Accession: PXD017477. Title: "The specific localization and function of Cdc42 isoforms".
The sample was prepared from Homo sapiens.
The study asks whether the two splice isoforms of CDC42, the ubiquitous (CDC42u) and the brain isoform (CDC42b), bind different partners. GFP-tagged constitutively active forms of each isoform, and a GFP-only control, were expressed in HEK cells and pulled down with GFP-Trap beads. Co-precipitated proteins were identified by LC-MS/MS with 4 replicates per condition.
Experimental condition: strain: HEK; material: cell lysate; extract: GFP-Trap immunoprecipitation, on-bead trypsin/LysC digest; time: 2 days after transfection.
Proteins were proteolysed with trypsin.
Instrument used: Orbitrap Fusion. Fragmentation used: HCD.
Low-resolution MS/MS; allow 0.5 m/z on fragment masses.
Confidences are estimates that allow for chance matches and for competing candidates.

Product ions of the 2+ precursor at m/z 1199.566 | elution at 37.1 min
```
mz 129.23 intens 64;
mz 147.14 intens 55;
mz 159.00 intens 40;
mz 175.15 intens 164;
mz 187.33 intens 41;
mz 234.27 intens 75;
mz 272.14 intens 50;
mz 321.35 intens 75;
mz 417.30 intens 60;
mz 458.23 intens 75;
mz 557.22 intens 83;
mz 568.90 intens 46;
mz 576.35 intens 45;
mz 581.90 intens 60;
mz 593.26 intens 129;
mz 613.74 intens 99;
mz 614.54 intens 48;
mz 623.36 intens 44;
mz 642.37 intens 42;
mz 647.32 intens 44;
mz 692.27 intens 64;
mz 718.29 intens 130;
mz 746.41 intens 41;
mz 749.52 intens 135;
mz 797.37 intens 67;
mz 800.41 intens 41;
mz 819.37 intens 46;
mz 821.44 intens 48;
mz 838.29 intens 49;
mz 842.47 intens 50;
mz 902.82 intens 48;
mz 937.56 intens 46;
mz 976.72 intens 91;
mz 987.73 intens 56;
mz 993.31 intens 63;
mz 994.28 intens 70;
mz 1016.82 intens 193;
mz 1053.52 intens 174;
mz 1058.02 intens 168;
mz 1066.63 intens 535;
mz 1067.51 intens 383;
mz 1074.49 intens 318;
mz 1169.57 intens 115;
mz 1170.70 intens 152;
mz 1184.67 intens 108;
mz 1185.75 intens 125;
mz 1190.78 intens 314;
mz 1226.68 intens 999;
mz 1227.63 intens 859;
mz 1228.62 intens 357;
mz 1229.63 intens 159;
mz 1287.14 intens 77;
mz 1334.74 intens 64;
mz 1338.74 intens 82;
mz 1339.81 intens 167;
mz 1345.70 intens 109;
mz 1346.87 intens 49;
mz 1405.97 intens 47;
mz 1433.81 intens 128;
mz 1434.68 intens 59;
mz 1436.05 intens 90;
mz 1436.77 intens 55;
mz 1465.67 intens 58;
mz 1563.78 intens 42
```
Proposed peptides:
1) VSRMEDTSFPSGGNAIGVNSASSK (prob. 99%)
Modified residues: none; Matched intensity: 20%; Backbone bonds with an ion: 11 of 23; Residues whose order the peaks leave open: V1-S2, R3-D6, S8-F9, P10-N14, A15-I16, N19-A21
Fragment assignments:
```
mz 129.23 intens 64 = y1-H2O;
mz 147.14 intens 55 = y1;
mz 159.00 intens 40 = a2;
mz 175.15 intens 164 = ?;
mz 187.33 intens 41 = b2;
mz 234.27 intens 75 = y2;
mz 272.14 intens 50 = ?;
mz 321.35 intens 75 = y3;
mz 417.30 intens 60 = ?;
mz 458.23 intens 75 = ?;
mz 557.22 intens 83 = ?;
mz 568.90 intens 46 = ?;
mz 576.35 intens 45 = y6-NH3;
mz 581.90 intens 60 = ?;
mz 593.26 intens 129 = y6;
mz 613.74 intens 99 = ?;
mz 614.54 intens 48 = ?;
mz 623.36 intens 44 = ?;
mz 642.37 intens 42 = ?;
mz 647.32 intens 44 = ?;
mz 692.27 intens 64 = y7;
mz 718.29 intens 130 = b6;
mz 746.41 intens 41 = ?;
mz 749.52 intens 135 = y8;
mz 797.37 intens 67 = ?;
mz 800.41 intens 41 = ?;
mz 819.37 intens 46 = b7;
mz 821.44 intens 48 = ?;
mz 838.29 intens 49 = ?;
mz 842.47 intens 50 = ?;
mz 902.82 intens 48 = ?;
mz 937.56 intens 46 = ?;
mz 976.72 intens 91 = ?;
mz 987.73 intens 56 = ?;
mz 993.31 intens 63 = ?;
mz 994.28 intens 70 = ?;
mz 1016.82 intens 193 = ?;
mz 1053.52 intens 174 = b9;
mz 1058.02 intens 168 = ?;
mz 1066.63 intens 535 = ?;
mz 1067.51 intens 383 = ?;
mz 1074.49 intens 318 = ?;
mz 1169.57 intens 115 = ?;
mz 1170.70 intens 152 = ?;
mz 1184.67 intens 108 = ?;
mz 1185.75 intens 125 = ?;
mz 1190.78 intens 314 = precursor-H2O++;
mz 1226.68 intens 999 = ?;
mz 1227.63 intens 859 = ?;
mz 1228.62 intens 357 = ?;
mz 1229.63 intens 159 = ?;
mz 1287.14 intens 77 = ?;
mz 1334.74 intens 64 = b13-NH3;
mz 1338.74 intens 82 = ?;
mz 1339.81 intens 167 = ?;
mz 1345.70 intens 109 = y15;
mz 1346.87 intens 49 = y15 isotope;
mz 1405.97 intens 47 = ?;
mz 1433.81 intens 128 = ?;
mz 1434.68 intens 59 = ?;
mz 1436.05 intens 90 = ?;
mz 1436.77 intens 55 = ?;
mz 1465.67 intens 58 = b14;
mz 1563.78 intens 42 = ?
```